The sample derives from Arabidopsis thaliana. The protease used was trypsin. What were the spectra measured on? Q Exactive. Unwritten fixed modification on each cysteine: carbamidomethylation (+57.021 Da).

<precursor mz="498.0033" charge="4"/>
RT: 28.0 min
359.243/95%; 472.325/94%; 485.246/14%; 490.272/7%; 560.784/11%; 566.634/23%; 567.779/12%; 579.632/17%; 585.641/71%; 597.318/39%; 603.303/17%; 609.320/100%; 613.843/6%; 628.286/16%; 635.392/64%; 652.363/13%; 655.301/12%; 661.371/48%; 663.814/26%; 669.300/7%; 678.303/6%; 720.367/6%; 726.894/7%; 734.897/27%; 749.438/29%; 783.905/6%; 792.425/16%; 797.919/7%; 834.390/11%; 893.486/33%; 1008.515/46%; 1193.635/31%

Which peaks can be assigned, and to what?
359.243 y3+; 472.325 y4+; 490.272 y13+++; 566.634 y15+++; 585.641 y16+++; 597.318 y11++; 609.320 y17+++; 635.392 y5+; 652.363 y12-H2O++; 661.371 y12++; 669.300 b13-NH3++; 734.897 y13++; 749.438 y6+; 783.905 y14-NH3++; 792.425 y14++; 893.486 y8+; 1008.515 y9+; 1193.635 y11+

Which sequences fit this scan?
YAGNDFKGKDGSNYIALR - firm, 99%